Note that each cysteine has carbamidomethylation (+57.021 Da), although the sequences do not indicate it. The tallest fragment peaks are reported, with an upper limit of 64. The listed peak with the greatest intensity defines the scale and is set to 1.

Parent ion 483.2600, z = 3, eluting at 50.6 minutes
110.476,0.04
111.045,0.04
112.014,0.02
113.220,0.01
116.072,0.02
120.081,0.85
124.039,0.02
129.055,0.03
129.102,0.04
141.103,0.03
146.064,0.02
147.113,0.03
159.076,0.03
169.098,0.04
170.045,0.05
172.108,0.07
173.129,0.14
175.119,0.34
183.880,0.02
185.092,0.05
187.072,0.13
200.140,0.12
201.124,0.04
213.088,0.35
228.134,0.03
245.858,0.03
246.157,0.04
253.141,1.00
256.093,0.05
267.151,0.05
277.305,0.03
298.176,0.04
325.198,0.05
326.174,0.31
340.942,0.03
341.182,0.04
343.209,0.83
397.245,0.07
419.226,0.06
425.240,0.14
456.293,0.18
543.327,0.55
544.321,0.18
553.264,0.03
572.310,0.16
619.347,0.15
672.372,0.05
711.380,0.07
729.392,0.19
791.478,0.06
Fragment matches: Imm-F at 120.081 | internal-PA-CO at 141.103 | internal-GE-CO at 159.076 | internal-PA at 169.098 | y3^2 at 172.108 | internal-SL-CO at 173.129 | y1 at 175.119 | a2 at 185.092 | internal-GE at 187.072 | internal-SL at 201.124 | b2 at 213.088 | y2 at 246.157 | a3 at 298.176 | y3-H2O at 325.198 | b3 at 326.174 | y3 at 343.209 | a4 at 397.245 | b4 at 425.240 | y4 at 456.293 | y5 at 543.327 | b5 at 572.310 | y6 at 672.372 | y7-H2O at 711.380 | y7 at 729.392
Interpretation: PDIVFFGESLPAR (0.99)
PTMs: none
Formula: C68H102N16O19
Calculated monoisotopic mass: 1446.7507 Da
Error: +5.1 ppm
From protein: NAD-dependent protein deacetylase sirtuin-2 (SIRT2, Q8IXJ6)
Neutral mass: 1446.758 Da

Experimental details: Sample: Homo sapiens. Cleavage enzyme: trypsin. Fragmentation mode: HCD.